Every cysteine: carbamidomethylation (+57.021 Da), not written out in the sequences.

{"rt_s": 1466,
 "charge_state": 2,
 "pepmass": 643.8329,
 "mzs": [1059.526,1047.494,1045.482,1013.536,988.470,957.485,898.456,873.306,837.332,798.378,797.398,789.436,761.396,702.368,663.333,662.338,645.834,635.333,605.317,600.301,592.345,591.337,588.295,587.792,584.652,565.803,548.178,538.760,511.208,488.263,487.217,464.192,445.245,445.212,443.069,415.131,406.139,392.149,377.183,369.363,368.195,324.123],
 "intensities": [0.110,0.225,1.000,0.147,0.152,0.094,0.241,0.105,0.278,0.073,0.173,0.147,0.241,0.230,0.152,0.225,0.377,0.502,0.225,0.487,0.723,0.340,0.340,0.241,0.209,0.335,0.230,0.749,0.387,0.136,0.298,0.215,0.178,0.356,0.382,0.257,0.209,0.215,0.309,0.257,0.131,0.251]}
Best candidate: LKGYYGN(+0.98)LTEK 0.95
PTMs: deamidation on N7
Molecular formula: C59H91N13O19
Calculated mass: 1285.6554 Da
Error: -3.2 ppm
From protein: Small ribosomal subunit protein uS4 (rpsD, B8H053)
Residues: 58-68
Taxon: Caulobacter vibrioides
Precursor neutral mass: 1285.651 Da
Residues whose order the peaks leave open: L1-K2, L8-K11
Assigned peaks:
445.245,b4-NH3
588.295,y5-NH3
605.317,y5
635.333,precursor-NH3++
662.338,y6
797.398,b7
988.470,y8
1045.482,y9

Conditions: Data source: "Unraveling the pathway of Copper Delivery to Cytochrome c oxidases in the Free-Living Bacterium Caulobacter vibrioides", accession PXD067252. Sample from Caulobacter vibrioides NA1000. Recorded for this sample: strain: NA1000; material: whole cells. Enzymatic digestion was performed using trypsin. MS used: timsTOF Pro.